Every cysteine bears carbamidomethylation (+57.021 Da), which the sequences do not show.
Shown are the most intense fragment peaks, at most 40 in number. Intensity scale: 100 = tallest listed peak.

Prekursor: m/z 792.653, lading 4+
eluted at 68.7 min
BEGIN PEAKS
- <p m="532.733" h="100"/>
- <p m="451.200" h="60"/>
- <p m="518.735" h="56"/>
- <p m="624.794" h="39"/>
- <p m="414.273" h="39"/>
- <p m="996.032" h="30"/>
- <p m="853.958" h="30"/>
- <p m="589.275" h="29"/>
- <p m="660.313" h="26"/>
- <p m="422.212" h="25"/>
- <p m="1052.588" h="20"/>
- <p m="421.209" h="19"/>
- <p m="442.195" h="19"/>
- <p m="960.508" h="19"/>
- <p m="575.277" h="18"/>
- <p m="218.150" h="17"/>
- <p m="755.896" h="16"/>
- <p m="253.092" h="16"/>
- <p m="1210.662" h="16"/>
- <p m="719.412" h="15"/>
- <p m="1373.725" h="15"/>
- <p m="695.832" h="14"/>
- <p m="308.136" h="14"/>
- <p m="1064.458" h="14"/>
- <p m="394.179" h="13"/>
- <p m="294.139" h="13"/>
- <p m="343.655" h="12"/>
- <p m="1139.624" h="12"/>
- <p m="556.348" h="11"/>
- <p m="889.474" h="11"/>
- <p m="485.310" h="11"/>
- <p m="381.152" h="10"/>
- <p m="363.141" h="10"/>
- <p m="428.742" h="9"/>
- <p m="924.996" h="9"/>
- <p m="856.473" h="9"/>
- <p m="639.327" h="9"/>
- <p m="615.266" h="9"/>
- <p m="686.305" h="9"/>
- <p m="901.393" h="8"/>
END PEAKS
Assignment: HDQPHATNYIAAAAPVHYASPVHYAAPVAK
Certainty: firm, 99%
Mods: none
Formula: C145H211N41O40
Calculated monoisotopic mass: 3166.5737 Da
Order not fixed by the main ion series: H1-D2, P4-H5, P15-V16, P21-V22, P27-V28, A29-K30
Explained peaks: 218.150 = y2 | 253.092 = b2 | 308.136 = b5²⁺ | 343.655 = b6²⁺ | 363.141 = b3-H2O | 381.152 = b3 | 394.179 = b7²⁺ | 414.273 = y4 | 428.742 = y8²⁺ | 442.195 = b8-H2O²⁺ | 451.200 = b8²⁺ | 485.310 = y5 | 532.733 = b9²⁺ | 556.348 = y6 | 589.275 = b10²⁺ | 615.266 = b5 | 624.794 = b11²⁺ | 639.327 = int(PVHYAA) | 660.313 = b12²⁺ | 686.305 = b6 | 695.832 = b13²⁺ | 719.412 = y7 | 755.896 = y14²⁺ | 853.958 = y16²⁺ | 856.473 = y8 | 889.474 = y17²⁺ | 901.393 = b8 | 924.996 = y18²⁺ | 960.508 = y19²⁺ | 996.032 = y20²⁺ | 1052.588 = y10 | 1064.458 = b9 | 1139.624 = y11 | 1210.662 = y12 | 1373.725 = y13

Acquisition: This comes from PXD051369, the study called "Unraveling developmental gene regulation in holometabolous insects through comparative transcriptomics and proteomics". Sample species: Bombyx mori. Conditions of this sample: material: whole animal; time: pupa, day 3 post-pupation; stage: pupa. The peptides come from proteins digested with trypsin. Instrument and fragmentation method: Orbitrap Exploris 480, HCD.